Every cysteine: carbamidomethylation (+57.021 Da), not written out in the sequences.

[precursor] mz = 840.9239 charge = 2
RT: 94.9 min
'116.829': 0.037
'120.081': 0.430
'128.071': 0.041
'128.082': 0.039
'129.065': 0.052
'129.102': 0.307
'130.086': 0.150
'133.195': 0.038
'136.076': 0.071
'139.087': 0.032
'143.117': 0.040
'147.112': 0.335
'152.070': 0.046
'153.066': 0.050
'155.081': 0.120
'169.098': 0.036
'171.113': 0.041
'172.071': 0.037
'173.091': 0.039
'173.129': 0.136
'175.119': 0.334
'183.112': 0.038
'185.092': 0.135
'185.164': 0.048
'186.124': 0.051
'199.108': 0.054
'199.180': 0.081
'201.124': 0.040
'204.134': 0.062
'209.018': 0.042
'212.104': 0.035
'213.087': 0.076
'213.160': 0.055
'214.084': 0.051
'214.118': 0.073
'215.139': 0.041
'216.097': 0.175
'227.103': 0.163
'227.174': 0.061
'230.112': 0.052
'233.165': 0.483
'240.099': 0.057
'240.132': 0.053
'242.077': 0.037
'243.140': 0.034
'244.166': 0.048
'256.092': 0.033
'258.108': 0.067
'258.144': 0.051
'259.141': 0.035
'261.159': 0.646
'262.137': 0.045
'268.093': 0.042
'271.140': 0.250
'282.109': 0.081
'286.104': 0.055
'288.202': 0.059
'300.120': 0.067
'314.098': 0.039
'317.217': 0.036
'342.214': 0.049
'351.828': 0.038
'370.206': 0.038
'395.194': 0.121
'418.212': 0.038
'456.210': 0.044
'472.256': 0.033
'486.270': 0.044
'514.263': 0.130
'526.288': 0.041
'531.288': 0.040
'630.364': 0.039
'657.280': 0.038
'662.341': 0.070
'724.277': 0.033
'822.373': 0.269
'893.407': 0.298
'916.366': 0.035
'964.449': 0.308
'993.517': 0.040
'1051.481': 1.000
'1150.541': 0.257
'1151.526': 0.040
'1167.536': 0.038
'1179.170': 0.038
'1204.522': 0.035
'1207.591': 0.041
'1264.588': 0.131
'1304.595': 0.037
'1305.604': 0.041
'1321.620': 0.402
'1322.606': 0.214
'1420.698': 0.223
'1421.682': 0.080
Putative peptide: IFVGNVSAACTSGELR (prob. 99%)
Precursor mass error: +1.9 ppm
Intensity explained: 58%
Backbone bonds with an ion: 12 of 15
Stretches of unproven order: I1-F2, G4-N5, T11-S12
Matched peaks:
y1 175.119
y2 288.202
y6 662.341
y7 822.373
y8 893.407
y9 964.449
y10 1051.481
y11 1150.541
y13 1321.620
y14 1420.698
b2 261.159
b5 531.288
b6 630.364
b12 1207.591
b13 1264.588
y13-NH3 1304.595
b3-H2O 342.214
b5-NH3 514.263
a2 233.165
internal GN 172.071
internal NV-CO 186.124
internal SAA-H2O 212.104
internal NV 214.118
internal SAA 230.112
internal VSA-H2O 240.132
internal VSA 258.144
internal VGN 271.140
internal VGNV 370.206
imm(F) 120.081
y13-NH3 isotope 1305.604

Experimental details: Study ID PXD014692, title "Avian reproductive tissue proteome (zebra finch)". This sample is of Taeniopygia guttata origin. Recorded for this sample: run type: fraction series; extract: RIPA buffer protein extract, SDS-PAGE in-gel tryptic digest. Proteins were proteolysed with trypsin. Instrument used: Q Exactive. Fragmentation used: HCD.